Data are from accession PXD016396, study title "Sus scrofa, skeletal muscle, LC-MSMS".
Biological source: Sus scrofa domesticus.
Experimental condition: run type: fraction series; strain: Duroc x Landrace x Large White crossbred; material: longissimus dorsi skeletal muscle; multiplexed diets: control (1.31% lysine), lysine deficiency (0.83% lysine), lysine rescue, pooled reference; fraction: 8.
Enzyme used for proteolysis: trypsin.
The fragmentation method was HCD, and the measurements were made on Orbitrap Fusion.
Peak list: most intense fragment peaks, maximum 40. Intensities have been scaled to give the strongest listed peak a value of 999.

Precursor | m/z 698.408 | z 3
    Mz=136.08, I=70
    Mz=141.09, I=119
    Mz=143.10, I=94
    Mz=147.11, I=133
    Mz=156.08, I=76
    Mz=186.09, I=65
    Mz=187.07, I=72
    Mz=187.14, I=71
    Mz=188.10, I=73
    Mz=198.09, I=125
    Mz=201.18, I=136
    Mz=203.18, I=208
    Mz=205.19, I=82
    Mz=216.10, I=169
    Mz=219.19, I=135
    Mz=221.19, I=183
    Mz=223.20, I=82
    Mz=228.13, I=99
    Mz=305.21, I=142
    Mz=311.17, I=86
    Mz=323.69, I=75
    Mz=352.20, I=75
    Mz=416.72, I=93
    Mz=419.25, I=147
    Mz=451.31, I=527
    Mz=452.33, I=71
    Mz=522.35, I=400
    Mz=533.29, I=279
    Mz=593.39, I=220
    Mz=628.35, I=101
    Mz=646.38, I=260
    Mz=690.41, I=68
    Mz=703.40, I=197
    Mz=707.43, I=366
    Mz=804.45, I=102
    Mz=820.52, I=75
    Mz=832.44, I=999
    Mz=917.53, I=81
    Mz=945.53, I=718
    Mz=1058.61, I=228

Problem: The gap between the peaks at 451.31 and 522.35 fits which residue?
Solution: The step is 71.04; alanine (A) has residue mass 71.04 and matches it.

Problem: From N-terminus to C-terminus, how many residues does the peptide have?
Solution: The peptide has 14 residues.

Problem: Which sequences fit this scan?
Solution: [iTRAQ8plex]-NNLGELINTLNAAK[iTRAQ8plex], 99%

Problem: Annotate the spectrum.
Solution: 186.09 int(NA) | 187.07 int(GE) | 188.10 int(NT-CO) | 198.09 int(NT-H2O) | 216.10 int(NT) | 228.13 int(NL) | 419.25 b1 | 451.31 y1 | 522.35 y2 | 533.29 b2 | 593.39 y3 | 646.38 b3 | 690.41 y4-NH3 | 703.40 b4 | 707.43 y4 | 804.45 a5 | 820.52 y5 | 832.44 b5 | 917.53 a6 | 945.53 b6 | 1058.61 b7

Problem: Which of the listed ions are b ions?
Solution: b1, b2, b3, b4, b5, b6 and b7.

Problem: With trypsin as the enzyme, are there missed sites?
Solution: Count: 0.